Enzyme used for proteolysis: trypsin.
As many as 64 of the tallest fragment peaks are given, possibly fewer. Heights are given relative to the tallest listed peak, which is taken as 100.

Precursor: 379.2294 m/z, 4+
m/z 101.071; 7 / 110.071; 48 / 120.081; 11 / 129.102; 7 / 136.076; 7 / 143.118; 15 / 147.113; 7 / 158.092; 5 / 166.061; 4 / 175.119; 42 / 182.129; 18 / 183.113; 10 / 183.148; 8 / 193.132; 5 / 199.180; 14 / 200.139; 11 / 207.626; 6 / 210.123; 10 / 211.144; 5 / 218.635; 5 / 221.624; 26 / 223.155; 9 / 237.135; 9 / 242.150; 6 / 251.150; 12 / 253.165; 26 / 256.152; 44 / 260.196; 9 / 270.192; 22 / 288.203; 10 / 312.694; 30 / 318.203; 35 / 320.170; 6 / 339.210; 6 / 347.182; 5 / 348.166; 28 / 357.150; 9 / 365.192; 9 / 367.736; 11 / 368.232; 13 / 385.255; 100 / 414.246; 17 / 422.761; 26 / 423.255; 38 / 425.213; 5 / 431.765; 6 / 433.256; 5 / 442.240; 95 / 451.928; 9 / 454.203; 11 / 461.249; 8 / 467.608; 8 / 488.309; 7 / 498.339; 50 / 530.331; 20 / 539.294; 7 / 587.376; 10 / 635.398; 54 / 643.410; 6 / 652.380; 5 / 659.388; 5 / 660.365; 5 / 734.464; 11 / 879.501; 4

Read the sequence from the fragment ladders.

The precursor m/z of 379.2294 at charge 4+ translates to a neutral mass of 1512.888 Da.

y ions in order from the C-terminus, measured from water plus a proton (19.018):
y1 175.119: +156.101 = R
y2 288.203: +113.084 = L/I
y3 385.255: +97.052 = P
y4 498.339: +113.084 = L/I
y5 635.398: +137.059 = H
y6 734.464: +99.066 = V
Mass difference, last y ion to MH+: 779.43 = a gap of unknown composition

From a start of one proton (1.007), the b ions read from the N-terminal end:
b2 270.192: +269.185 = a gap (could be L/I + R, in either order)
b3 442.240: +172.048 = D(+57.02)
b4 539.294: +97.054 = P
b5 652.380: +113.086 = L/I
b7 879.501: +227.121 = a gap (could be A + R, or L/I + N, or Q + V, in either order)

Across the two ladders, b 652.380 to the complement of y 734.464: 128.06 = Q

Partial sequence: (269.185 Da)D(+57.02)PLQVHLPLR. Any L could be I.

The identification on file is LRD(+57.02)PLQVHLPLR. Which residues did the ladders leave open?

269.185 = LR (calculated 269.185)
Calculated mass 1512.889 Da; observed 1512.888 Da.

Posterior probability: 85%
Lower-ranked matches: (+57.02)-LRDPLQVHLPLR (5%)
Annotation for the first candidate:
| m/z | ion |
|---|---|
| 101.07 | immonium Q |
| 110.07 | immonium H |
| 158.09 | y1-NH3 |
| 175.12 | y1 |
| 183.15 | int PL-CO |
| 193.13 | y3^2 |
| 211.14 | int PL |
| 221.62 | b3^2 |
| 223.16 | int HL-CO |
| 237.14 | int VH |
| 242.15 | int LQ |
| 251.15 | int HL |
| 253.17 | b2-NH3 |
| 270.19 | b2 |
| 288.20 | y2 |
| 318.20 | y5^2 |
| 365.19 | int QVH |
| 367.74 | y6^2 |
| 368.23 | y3-NH3 |
| 385.26 | y3 |
| 414.25 | a3 |
| 423.26 | y7-NH3^2 |
| 425.21 | b3-NH3 |
| 431.77 | y7^2 |
| 442.24 | b3 |
| 467.61 | y11^3 |
| 488.31 | y8^2 |
| 498.34 | y4 |
| 539.29 | b4 |
| 635.40 | y5 |
| 652.38 | b5 |
| 734.46 | y6 |
| 879.50 | b7 |